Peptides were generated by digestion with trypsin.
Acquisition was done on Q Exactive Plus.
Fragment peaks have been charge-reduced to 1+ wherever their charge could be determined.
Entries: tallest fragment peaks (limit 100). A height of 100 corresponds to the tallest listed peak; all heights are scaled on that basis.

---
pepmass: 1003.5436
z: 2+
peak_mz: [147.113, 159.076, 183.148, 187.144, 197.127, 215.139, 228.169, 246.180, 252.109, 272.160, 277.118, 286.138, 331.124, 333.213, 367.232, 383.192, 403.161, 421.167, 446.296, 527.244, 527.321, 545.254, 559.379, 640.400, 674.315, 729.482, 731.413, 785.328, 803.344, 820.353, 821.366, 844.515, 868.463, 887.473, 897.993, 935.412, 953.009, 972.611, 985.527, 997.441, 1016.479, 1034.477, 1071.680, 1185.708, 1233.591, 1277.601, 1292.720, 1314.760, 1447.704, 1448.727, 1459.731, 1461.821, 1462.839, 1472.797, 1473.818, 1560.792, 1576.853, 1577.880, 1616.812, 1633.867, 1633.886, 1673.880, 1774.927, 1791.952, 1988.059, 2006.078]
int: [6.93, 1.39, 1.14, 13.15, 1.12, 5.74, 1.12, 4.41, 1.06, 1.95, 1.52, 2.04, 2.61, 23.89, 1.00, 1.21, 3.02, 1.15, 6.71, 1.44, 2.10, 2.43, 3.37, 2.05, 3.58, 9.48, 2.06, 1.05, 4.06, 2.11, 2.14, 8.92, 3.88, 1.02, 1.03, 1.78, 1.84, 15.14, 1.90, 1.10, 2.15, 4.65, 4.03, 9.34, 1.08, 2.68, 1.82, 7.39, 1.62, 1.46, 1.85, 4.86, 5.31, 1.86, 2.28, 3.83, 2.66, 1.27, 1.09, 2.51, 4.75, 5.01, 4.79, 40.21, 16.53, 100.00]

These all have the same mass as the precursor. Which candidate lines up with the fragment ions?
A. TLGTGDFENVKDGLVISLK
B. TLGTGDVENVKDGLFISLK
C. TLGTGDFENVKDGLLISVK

C, peptide TLGTGDFENVKDGLLISVK. Count of matched b and y ions: 22 for A, 10 for B and 27 for C.

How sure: confident, 99%
Assigned peaks: 147.113 -> y1 | 159.076 -> internal GT | 187.144 -> a2 | 197.127 -> b2-H2O | 215.139 -> b2 | 228.169 -> y2-H2O | 246.180 -> y2 | 272.160 -> b3 | 277.118 -> internal FE | 286.138 -> internal DGL | 331.124 -> internal GTGD | 333.213 -> y3 | 446.296 -> y4 | 527.244 -> b6-H2O | 545.254 -> b6 | 559.379 -> y5 | 674.315 -> b7-H2O | 729.482 -> y7 | 731.413 -> y13++ | 803.344 -> b8-H2O | 821.366 -> b8 | 844.515 -> y8 | 887.473 -> y17-H2O++ | 935.412 -> b9 | 953.009 -> y18++ | 972.611 -> y9 | 1016.479 -> b10-H2O | 1034.477 -> b10 | 1071.680 -> y10 | 1185.708 -> y11 | 1277.601 -> b12 | 1314.760 -> y12 | 1447.704 -> b14 | 1461.821 -> y13 | 1560.792 -> b15 | 1576.853 -> y14 | 1633.886 -> y15 | 1673.880 -> b16 | 1774.927 -> y17-NH3 | 1791.952 -> y17 | 2006.078 -> p